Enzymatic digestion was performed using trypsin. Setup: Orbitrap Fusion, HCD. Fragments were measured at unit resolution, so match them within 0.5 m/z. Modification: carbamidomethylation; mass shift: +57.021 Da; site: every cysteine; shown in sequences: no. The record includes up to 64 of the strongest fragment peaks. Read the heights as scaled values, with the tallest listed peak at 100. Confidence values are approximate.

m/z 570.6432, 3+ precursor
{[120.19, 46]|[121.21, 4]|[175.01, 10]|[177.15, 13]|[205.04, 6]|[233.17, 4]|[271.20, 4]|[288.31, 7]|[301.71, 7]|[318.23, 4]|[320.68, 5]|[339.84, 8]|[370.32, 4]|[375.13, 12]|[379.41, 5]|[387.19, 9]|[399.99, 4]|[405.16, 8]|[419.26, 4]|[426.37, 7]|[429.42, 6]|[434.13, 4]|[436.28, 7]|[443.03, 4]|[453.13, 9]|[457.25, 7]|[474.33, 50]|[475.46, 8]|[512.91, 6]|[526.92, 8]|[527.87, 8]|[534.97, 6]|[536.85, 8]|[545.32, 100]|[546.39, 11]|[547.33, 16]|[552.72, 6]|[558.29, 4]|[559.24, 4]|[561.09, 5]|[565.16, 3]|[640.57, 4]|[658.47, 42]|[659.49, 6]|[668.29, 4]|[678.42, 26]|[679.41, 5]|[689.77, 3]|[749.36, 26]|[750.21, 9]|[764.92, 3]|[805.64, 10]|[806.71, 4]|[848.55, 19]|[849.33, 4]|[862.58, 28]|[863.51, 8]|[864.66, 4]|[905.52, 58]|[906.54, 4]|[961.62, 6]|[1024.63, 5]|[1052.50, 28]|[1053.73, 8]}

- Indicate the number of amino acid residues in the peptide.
  Number of residues: 16.

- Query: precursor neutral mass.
  The calculation (m/z − 1.00728) × 3 returns 1708.908 Da.

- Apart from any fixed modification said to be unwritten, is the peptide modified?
  Yes: cyclisation to pyroglutamate on the N-terminus.

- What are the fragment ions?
  120.19 (imm. F), 175.01 (y(1)), 271.20 (y(2)-17), 288.31 (y(2)), 339.84 (b(6)^2), 370.32 (y(3)-17), 375.13 (b(7)^2), 387.19 (y(3)), 419.26 (b(4)), 453.13 (b(9)^2), 474.33 (y(4)), 475.46 (y(4) 13C), 526.92 (b(10)^2), 545.32 (y(5)), 546.39 (y(5) 13C), 547.33 (b(5)), 658.47 (y(6)), 659.49 (y(6) 13C), 678.42 (b(6)), 679.41 (b(6) 13C), 749.36 (b(7)), 750.21 (b(7) 13C), 805.64 (y(7)), 806.71 (y(7) 13C), 848.55 (b(8)), 862.58 (y(8)), 863.51 (y(8) 13C), 905.52 (b(9)), 906.54 (b(9) 13C), 961.62 (y(9)), 1052.50 (b(10))

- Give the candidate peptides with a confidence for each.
  (-17.03)-QVAHQMAVGFLASVLR
Certainty: almost certain, 99%

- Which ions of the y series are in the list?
  y1, y2, y3, y4, y5, y6, y7, y8 and y9.

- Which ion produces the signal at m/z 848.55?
  The signal at m/z 848.55 is annotated b(8): the first 8 residues (QVAHQMAV), charge 1+.

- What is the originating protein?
  Uncharacterized protein (BK022_04880, A0A1S1P8M5), residues 35 to 50.